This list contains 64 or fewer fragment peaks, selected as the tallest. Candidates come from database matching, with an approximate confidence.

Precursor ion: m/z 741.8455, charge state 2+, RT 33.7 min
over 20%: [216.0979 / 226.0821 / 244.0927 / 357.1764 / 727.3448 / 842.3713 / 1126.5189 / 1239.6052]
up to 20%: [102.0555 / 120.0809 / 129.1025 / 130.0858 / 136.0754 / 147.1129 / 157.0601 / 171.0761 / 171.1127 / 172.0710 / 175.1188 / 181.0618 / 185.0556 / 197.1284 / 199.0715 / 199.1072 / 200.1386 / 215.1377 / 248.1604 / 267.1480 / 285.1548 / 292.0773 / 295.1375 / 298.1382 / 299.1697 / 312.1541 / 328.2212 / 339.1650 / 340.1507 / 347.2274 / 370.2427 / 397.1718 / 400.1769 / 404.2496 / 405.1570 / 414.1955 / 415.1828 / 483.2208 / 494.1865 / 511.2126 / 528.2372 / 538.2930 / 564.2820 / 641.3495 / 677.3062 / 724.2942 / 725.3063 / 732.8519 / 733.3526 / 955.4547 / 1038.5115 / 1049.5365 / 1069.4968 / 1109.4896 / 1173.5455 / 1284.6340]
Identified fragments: b2 at 244.0927 | y10 at 1126.5189 | a2 at 216.0979 | y7 at 842.3713 | b3 at 357.1764 | b2-H2O at 226.0821 | y11 at 1239.6052 | y6 at 727.3448 | y2 at 248.1604 | y8 at 955.4547 | y5 at 564.2820 | y9 at 1069.4968 | y4 at 404.2496 | int(IGN) at 285.1548 | y1 at 147.1129 | y1-H2O at 129.1025 | int(IG) at 171.1127 | b3-NH3 at 340.1507 | b5-NH3 at 511.2126 | imm(E) at 102.0555 | y10-NH3 at 1109.4896 | b4-NH3 at 397.1718 | b4 at 414.1955 | int(GN) at 172.0710 | b3-H2O at 339.1650 | y1-NH3 at 130.0858 | imm(Y) at 136.0754 | b5 at 528.2372 | y3 at 347.2274
Candidate: NEIGNIDYC(cam)GVTK
Assignment confidence: 0.99
PTMs: carbamidomethylation on C9; Chemical formula: C62H99N17O23S; Precursor error: -3.8 ppm; From protein: Uncharacterized protein (PSYICH_LOCUS14928, A0A9P0GMS7); Species: Psylliodes chrysocephalus; Neutral mass: 1481.676 Da; Order not shown by the fragments: N1-E2

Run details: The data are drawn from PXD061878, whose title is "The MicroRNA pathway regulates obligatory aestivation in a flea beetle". Species sampled: Psylliodes chrysocephalus. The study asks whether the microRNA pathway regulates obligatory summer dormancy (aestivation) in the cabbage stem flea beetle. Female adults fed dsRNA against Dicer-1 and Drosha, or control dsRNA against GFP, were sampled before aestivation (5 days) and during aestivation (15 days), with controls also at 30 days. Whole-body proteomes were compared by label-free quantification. For digestion, trypsin was used. The measurements used Q Exactive as the mass spectrometer and HCD for fragmentation.